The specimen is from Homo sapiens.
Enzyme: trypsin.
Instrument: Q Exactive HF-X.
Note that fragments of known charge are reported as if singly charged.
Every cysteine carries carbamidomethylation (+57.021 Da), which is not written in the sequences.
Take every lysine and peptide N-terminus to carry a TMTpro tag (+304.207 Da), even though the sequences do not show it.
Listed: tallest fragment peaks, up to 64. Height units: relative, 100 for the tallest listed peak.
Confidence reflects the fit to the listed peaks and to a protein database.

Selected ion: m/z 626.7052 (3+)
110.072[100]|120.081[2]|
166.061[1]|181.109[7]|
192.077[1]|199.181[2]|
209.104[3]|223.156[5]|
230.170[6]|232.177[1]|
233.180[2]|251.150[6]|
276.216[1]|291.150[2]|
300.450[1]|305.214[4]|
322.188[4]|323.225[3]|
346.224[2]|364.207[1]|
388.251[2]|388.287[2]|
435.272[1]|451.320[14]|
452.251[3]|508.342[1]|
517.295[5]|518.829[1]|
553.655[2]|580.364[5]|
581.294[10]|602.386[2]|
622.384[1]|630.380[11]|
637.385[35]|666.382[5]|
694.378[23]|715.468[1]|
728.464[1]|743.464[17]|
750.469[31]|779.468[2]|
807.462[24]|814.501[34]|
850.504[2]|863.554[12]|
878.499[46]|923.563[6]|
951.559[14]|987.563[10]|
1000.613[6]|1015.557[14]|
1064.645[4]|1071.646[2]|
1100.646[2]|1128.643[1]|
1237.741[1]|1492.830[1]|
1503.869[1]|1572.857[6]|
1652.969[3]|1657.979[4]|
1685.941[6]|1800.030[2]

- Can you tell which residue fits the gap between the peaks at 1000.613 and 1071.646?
  The interval measures 71.033 and matches alanine (A), residue mass 71.037.

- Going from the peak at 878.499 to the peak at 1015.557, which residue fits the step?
  Observed 137.058, residue mass 137.059, matched to histidine (H).

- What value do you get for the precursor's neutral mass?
  Neutral mass = 3 × (m/z − 1.00728) = 1877.094 Da.

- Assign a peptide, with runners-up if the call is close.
  M(+15.99)ELLAHLLGEK (99%)

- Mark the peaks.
  110.072 (imm. H) | 181.109 (internal AH-CO) | 209.104 (internal AH) | 223.156 (internal HL-CO) | 251.150 (internal HL) | 305.214 (tag ion) | 322.188 (internal LAH) | 435.272 (internal LLAH) | 451.320 (y1) | 452.251 (b1) | 517.295 (b2-CH4SO) | 580.364 (y2) | 581.294 (b2) | 630.380 (b3-CH4SO) | 637.385 (y3) | 666.382 (a3) | 694.378 (b3) | 743.464 (b4-CH4SO) | 750.469 (y4) | 779.468 (a4) | 807.462 (b4) | 814.501 (b5-CH4SO) | 850.504 (a5) | 863.554 (y5) | 878.499 (b5) | 951.559 (b6-CH4SO) | 987.563 (a6) | 1000.613 (y6) | 1015.557 (b6) | 1064.645 (b7-CH4SO) | 1071.646 (y7) | 1100.646 (a7) | 1128.643 (b7)

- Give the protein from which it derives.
  Glutathione S-transferase kappa 1 (GSTK1, Q9Y2Q3), residues 203 to 213.

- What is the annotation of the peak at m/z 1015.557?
  You are looking at b6 at m/z 1015.557, which corresponds to the first 6 residues (MELLAH), charge 1+.